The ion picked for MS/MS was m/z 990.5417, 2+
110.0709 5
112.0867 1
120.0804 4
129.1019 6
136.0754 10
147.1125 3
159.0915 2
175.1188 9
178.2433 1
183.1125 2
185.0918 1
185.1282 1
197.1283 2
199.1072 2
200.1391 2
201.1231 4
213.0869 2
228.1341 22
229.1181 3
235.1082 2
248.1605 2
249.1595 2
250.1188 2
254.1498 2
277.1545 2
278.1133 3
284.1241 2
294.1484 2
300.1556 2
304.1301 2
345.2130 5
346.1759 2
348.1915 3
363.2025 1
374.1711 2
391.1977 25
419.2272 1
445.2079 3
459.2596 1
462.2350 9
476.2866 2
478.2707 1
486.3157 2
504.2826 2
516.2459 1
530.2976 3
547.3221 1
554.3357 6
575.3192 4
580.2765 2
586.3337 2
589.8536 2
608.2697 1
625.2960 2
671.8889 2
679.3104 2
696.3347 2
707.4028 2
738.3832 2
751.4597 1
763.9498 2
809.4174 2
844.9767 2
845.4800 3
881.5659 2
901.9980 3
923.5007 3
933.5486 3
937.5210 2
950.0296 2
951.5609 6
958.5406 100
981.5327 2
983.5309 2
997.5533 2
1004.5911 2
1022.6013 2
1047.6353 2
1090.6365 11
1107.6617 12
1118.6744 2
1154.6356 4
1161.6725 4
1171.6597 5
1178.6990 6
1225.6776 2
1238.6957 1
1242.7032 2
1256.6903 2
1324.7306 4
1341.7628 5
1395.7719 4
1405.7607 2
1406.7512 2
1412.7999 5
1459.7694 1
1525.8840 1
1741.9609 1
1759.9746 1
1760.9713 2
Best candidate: INYLAYAPEIAAVM(+15.99)LRR
Conf.: fairly high
Elemental formula: C90H146N24O24S
Precursor neutral mass: 1979.069 Da
Order not shown by the fragments: I1-N2, P8-R16
Annotated peaks:
| m/z | ion |
|---|---|
| 175.12 | y1 |
| 1171.66 | y10 |
| 586.33 | y10++ |
| 1242.70 | y11 |
| 1405.76 | y12 |
| 228.13 | b2 |
| 391.20 | b3 |
| 504.28 | b4 |
| 575.32 | b5 |
| 738.38 | b6 |
| 809.42 | b7 |
| 881.57 | y8-CH4SO |
| 1107.66 | y10-CH4SO |
| 1154.64 | y10-NH3 |
| 554.34 | y10-CH4SO++ |
| 1178.70 | y11-CH4SO |
| 1225.68 | y11-NH3 |
| 1341.76 | y12-CH4SO |
| 1412.80 | y13-CH4SO |
| 1459.77 | y13-NH3 |
| 1525.88 | y14-CH4SO |
| 374.17 | b3-NH3 |
| 1741.96 | b16-CH4SO |
| 200.14 | a2 |
| 363.20 | a3 |
| 476.29 | a4 |
| 547.32 | a5 |
| 958.54 | precursor-CH4SO++ |
| 981.53 | precursor-H2O++ |
| 348.19 | int(YLA) |
| 419.23 | int(LAYA) |
| 462.24 | int(NYLA) |
| 112.09 | R-NH3 immonium |
| 136.08 | Y immonium |

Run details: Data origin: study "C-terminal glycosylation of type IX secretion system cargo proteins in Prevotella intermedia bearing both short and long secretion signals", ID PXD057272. Species of origin: Prevotella intermedia ATCC 25611 = DSM 20706. The sample: strain: ATCC 25611; medium: brain-heart infusion and tryptic soy broth with hemin, vitamin K and cysteine; time: 24 h growth. The protease here was trypsin. The mass spectrometer was Orbitrap Fusion Lumos.